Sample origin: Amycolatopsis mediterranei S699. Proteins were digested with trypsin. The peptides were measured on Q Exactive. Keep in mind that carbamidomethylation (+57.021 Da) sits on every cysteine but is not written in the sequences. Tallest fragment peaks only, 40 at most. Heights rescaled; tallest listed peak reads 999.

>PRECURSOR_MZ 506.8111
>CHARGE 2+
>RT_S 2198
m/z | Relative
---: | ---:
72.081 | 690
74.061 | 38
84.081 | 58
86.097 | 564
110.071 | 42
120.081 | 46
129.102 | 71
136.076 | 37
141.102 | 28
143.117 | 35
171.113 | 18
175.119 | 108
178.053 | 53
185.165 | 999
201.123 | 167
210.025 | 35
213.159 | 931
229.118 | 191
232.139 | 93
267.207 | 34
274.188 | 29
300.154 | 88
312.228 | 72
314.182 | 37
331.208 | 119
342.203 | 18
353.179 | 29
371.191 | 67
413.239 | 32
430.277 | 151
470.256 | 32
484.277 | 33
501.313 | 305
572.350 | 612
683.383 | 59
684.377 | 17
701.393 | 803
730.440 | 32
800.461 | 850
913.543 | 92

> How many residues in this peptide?
It has 10 residues.

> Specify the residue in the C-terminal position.
R, arginine.

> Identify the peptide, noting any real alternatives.
1. VLVEAAVVGR 99%

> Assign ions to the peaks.
72.081 V immonium; 86.097 L/I immonium; 143.117 int(AV-CO); 171.113 int(AV); 175.119 y1; 185.165 a2; 201.123 int(VE-CO); 213.159 b2; 229.118 int(VE); 232.139 y2; 300.154 int(VEA); 312.228 b3; 314.182 y3-NH3; 331.208 y3; 342.203 int(LVE); 371.191 int(VEAA); 413.239 int(LVEA); 430.277 y4; 501.313 y5; 572.350 y6; 683.383 y7-H2O; 701.393 y7; 800.461 y8; 913.543 y9

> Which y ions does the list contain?
y1, y2, y3, y4, y5, y6, y7, y8 and y9.

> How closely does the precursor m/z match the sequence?
The theoretical value, m/z 506.8111, yields a relative error of 0.0 ppm.

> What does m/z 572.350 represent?
That peak, m/z 572.350, is y6: the last 6 residues (AAVVGR), charge 1+.

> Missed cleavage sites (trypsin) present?
There are none.